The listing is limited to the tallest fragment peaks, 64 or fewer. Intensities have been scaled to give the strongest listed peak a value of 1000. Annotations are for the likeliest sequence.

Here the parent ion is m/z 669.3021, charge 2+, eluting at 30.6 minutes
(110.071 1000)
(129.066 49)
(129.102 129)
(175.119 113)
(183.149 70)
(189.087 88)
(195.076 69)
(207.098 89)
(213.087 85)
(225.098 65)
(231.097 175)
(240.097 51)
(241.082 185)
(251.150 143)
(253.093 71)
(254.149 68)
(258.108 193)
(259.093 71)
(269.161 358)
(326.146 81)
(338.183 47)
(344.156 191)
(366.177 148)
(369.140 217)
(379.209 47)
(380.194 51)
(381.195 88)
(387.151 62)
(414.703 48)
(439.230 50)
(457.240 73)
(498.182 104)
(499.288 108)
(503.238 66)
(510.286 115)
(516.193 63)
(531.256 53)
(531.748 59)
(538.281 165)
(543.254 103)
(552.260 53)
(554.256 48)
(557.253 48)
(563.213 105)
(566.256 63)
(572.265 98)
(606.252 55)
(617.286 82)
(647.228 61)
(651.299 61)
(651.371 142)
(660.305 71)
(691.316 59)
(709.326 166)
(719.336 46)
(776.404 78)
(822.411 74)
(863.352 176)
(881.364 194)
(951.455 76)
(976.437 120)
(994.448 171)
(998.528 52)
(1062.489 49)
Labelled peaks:
207.098 y2 +ST
344.156 y3 +H
457.240 y4 +I
572.265 y5 +D
709.326 y6 +H
822.411 y7 +L
951.455 y8 +E
259.093 b2 +EE
387.151 b3 +Q
516.193 b4 +E
881.364 b7 +LHD
994.448 b8 +I
566.256 b9^2 +H
189.087 y2-H2O
326.146 y3-H2O
439.230 y4-H2O
554.256 y5-H2O
691.316 y6-H2O
1062.489 y9-NH3
531.256 y9-H2O^2
531.748 y9-NH3^2
241.082 b2-H2O
369.140 b3-H2O
498.182 b4-H2O
863.352 b7-H2O
976.437 b8-H2O
557.253 b9-H2O^2
231.097 a2
225.098 internal HS
240.097 internal EQ-H2O
251.150 internal LH
253.093 internal HD
258.108 internal EQ
338.183 internal IHS
366.177 internal LHD
380.194 internal ELH
503.238 internal HDIH
110.071 imm H
Best match: EEQELHDIHST, confident
Modified residues: none; Explained intensity: 66%; Cleavages seen: 8 of 10; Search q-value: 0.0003; Source protein: Neuronal membrane glycoprotein M6-a (GPM6A, Q0VD07); Order not fixed by the main ion series: S10-T11

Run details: The sample originates from Bos taurus. Sample details: material: rod outer segment membranes. Digestion of the proteins employed trypsin. Mass spectrometer: Orbitrap Exploris 480. Fragmentation method: HCD.